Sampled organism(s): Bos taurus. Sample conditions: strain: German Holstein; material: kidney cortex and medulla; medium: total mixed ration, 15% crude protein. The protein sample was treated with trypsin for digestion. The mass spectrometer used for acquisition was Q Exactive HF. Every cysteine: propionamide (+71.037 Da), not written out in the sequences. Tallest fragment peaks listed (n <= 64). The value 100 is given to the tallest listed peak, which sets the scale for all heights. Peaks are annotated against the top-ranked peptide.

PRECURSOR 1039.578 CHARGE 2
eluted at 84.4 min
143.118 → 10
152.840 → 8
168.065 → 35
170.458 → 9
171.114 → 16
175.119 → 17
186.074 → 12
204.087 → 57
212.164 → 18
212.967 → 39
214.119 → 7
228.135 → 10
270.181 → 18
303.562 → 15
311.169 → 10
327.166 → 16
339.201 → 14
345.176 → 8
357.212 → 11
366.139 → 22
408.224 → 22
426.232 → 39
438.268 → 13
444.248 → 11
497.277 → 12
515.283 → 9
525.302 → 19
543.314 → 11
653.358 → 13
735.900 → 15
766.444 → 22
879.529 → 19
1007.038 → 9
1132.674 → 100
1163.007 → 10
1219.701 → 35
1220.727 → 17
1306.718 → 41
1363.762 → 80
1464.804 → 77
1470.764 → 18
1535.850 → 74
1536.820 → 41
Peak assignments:
- y1, 175.119
- y5, 653.358
- y6, 766.444
- y7, 879.529
- y10, 1132.674
- y11, 1219.701
- y12, 1306.718
- y13, 1363.762
- y14, 1464.804
- y15, 1535.850
- b2, 171.114
- b3, 270.181
- b4, 357.212
- b5, 444.248
- b6, 543.314
- b4-H2O, 339.201
- b5-H2O, 426.232
- b6-H2O, 525.302
- a2, 143.118
- int SSVA, 345.176
First choice: AVVSSVATGSSPGVILTTYLR (99%)
Modifications: none; Calculated mass: 2077.1419 Da; Protein: Multidrug and toxin extrusion protein (SLC47A2, A0A3Q1MWZ9); Observed mass: 2077.141 Da